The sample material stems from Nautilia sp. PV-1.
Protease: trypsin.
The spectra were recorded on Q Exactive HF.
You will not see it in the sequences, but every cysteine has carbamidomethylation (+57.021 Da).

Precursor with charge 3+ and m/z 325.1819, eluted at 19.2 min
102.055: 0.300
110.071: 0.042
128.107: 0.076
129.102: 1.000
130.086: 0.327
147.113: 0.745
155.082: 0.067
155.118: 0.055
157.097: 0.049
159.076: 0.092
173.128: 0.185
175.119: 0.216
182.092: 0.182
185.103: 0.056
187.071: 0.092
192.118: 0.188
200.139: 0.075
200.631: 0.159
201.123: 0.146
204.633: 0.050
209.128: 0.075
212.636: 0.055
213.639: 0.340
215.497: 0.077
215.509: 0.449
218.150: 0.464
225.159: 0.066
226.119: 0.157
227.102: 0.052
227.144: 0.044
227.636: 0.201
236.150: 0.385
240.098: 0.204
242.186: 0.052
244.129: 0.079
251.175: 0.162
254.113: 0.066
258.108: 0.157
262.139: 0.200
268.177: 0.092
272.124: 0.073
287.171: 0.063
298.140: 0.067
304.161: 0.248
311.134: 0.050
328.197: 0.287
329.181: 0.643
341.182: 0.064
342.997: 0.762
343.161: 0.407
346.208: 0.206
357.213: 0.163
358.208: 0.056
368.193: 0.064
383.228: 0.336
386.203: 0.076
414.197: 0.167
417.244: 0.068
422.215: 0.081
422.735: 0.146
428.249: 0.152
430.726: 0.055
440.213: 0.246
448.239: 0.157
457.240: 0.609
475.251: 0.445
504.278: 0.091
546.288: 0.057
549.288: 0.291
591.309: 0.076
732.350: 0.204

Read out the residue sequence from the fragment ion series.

Precursor neutral mass is 972.524 Da (m/z 325.1819, charge state 3+).

The y series goes from the C-terminus, and its starting value is water plus a proton (19.018):
y1 147.113: +128.095 = K
y2 218.150: +71.037 = A
y3 346.208: +128.058 = Q
y4 475.251: +129.043 = E
y5 546.288: +71.037 = A
y? 732.350: +186.062 = a gap that could be W, or A + D, or E + G
Whole peptide (MH+) minus the last y ion: 241.18 = a gap that could be K + L/I

b ladder (N-terminus first), start = proton (1.007):
b2 242.186: +241.179 = a gap that could be K + L/I
b3 357.213: +115.027 = D
b4 428.249: +71.036 = A

Reading, N- to C-terminus: [gap 241.179]DAAEQAK (unresolved stretches are given as masses).

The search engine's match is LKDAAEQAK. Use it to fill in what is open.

LK accounts for the 241.179 gap (calc. 241.179).
Its calculated mass is 972.524 Da, and the precursor gives 972.524.

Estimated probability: 99%
Explained peaks: y1 147.113, y2 218.150, y3 346.208, y4 475.251, y5 546.288, y7 732.350, y8++ 430.726, b2 242.186, b3 357.213, b4 428.249, y1-H2O 129.102, y1-NH3 130.086, y2-H2O 200.139, y2-NH3 201.123, y3-H2O 328.197, y3-NH3 329.181, y4-H2O 457.240, y8-NH3++ 422.215, b2-NH3 225.159, int AAE-H2O 254.113, int DAA 258.108, int AAE 272.124, int KDAA 386.203, immonium E 102.055